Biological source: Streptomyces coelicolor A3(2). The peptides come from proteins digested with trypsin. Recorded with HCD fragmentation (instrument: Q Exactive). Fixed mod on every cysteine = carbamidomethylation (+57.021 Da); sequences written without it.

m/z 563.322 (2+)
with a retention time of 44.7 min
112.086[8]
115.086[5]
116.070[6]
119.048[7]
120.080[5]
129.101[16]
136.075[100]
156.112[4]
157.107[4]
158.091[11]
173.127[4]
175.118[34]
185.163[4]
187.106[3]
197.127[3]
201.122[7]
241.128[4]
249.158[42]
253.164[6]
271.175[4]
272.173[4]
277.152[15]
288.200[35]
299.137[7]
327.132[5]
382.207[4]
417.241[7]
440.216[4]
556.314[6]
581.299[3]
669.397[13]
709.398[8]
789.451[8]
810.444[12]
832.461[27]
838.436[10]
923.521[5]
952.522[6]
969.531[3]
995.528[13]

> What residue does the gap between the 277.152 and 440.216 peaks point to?
Difference 163.064, in line with tyrosine (Y) (residue mass 163.063).

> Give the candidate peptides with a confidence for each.
LYYLRELR
Probability: 99%

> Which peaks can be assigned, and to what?
112.09,imm. R-NH3
136.08,imm. Y
157.11,y1-H2O
158.09,y1-NH3
175.12,y1
249.16,a2
271.18,y2-NH3
277.15,b2
288.20,y2
299.14,int(YY-CO)
327.13,int(YY)
417.24,y3
440.22,b3
556.31,y4-NH3
669.40,y5-NH3
709.40,b5
810.44,a6
832.46,y6-NH3
838.44,b6
995.53,y7-NH3

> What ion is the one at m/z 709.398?
Peak at m/z 709.398, assigned b5: the first 5 residues (LYYLR), charge 1+.

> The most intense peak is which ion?
m/z 136.075 corresponds to imm. Y, i.e. the immonium ion of tyrosine.

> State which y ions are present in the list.
y1, y2 and y3.